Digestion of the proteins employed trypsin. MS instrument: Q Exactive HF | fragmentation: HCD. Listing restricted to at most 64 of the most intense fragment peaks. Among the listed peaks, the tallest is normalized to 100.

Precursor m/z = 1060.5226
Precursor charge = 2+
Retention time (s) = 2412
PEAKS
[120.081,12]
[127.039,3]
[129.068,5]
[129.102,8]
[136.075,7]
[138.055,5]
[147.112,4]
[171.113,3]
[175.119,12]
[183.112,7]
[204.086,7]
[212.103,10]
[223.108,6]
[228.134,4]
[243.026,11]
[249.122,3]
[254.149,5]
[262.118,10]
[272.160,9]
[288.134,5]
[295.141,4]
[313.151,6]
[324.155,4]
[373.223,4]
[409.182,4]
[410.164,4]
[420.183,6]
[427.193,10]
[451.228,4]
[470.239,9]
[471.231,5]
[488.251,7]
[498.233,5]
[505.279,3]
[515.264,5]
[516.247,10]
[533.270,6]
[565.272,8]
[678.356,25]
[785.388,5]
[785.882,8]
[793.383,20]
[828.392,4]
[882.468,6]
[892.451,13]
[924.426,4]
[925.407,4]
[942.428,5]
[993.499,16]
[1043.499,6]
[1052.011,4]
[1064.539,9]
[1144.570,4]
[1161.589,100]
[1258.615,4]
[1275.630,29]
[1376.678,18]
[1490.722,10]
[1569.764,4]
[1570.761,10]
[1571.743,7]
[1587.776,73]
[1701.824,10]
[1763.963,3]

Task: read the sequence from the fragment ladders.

The precursor sits at m/z 1060.5226 with charge 2+, so the neutral mass is 2119.031 Da.

From the C-terminus, the y series, with water plus one proton (19.018) as its origin:
y1 175.119: +156.101 = R
y3 451.228: +276.109 = a gap (could be E + F, in either order)
y4 565.272: +114.044 = N
y5 678.356: +113.084 = L/I
y6 793.383: +115.027 = D
y7 892.451: +99.068 = V
y8 993.499: +101.048 = T
y9 1064.539: +71.040 = A
y10 1161.589: +97.050 = P
y11 1275.630: +114.041 = N
y12 1376.678: +101.048 = T
y13 1490.722: +114.044 = N
y14 1587.776: +97.054 = P
y15 1701.824: +114.048 = N
Last y ion to whole peptide (MH+): 418.21 = an open gap

b series, reading in from the N-terminus, initial value a proton (1.007):
b2 171.113: +170.106 = a gap (could be A + V, or G + L/I, in either order)
b3 272.160: +101.047 = T
b5 533.270: +261.110 = a gap (could be F + N, in either order)

The complement of y 1701.824 lies 147.06 from b 272.160: F

The steps fix {170.106}TFNPNTNPATVDLN{276.109}R, where a mass stands for residues that they leave open. Any L could be I.

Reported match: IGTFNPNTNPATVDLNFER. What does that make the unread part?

- IG: calculated 170.106, observed 170.106
- FE: calculated 276.111, observed 276.109
Whole peptide: calculated 2119.033 Da, measured 2119.031.

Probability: 0.99
Annotation: y_10 at 1161.59; y_14 at 1587.78; y_11 at 1275.63; y_5 at 678.36; y_6 at 793.38; y_12 at 1376.68; y_8 at 993.50; y_7 at 892.45; immonium F at 120.08; y_1 at 175.12; internal FN at 262.12; y_13 at 1490.72; internal NP at 212.10; b_5-NH3 at 516.25; y_15 at 1701.82; internal NPNT at 427.19; y_14-NH3 at 1570.76; b_3 at 272.16; y_9 at 1064.54; y_14-NH3²⁺ at 785.88; y_4 at 565.27; internal PNT at 313.15; b_5 at 533.27; y_14-H2O²⁺ at 785.39; b_3-H2O at 254.15; b_9-NH3 at 942.43; b_5-H2O at 515.26; y_14-H2O at 1569.76; y_3 at 451.23; internal LN at 228.13; b_8-NH3 at 828.39; y_10-NH3 at 1144.57; y_11-NH3 at 1258.62; internal PNT-H2O at 295.14; prec-NH3²⁺ at 1052.01; a_5 at 505.28; internal TF at 249.12; b_2 at 171.11